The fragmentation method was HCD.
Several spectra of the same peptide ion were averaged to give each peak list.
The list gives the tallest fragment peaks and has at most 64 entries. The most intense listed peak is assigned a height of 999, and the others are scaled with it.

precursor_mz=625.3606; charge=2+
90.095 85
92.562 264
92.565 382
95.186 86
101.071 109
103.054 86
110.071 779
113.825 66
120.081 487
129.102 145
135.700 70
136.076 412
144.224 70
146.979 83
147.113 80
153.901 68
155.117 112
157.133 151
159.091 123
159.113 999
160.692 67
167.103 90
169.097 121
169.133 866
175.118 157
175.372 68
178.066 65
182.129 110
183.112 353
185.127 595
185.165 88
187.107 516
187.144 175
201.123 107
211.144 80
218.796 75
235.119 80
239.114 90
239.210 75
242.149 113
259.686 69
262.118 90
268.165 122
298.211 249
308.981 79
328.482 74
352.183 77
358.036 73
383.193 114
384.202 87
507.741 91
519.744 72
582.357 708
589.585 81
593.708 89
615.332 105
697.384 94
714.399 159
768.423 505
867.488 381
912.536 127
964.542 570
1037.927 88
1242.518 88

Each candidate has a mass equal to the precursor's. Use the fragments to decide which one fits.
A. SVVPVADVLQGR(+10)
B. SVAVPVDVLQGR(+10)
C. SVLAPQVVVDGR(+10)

(A)
How many b and y ions does each candidate match? 8 for A, 5 for B and 3 for C.

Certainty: 99%
Assignments: 101.071 = Q immonium | 159.113 = a2+ | 169.097 = b2-H2O+ | 185.127 = y1+ | 187.107 = b2+ | 242.149 = y2+ | 268.165 = b3-H2O+ | 383.193 = internal PVAD | 582.357 = y5+ | 697.384 = y6+ | 768.423 = y7+ | 867.488 = y8+ | 964.542 = y9+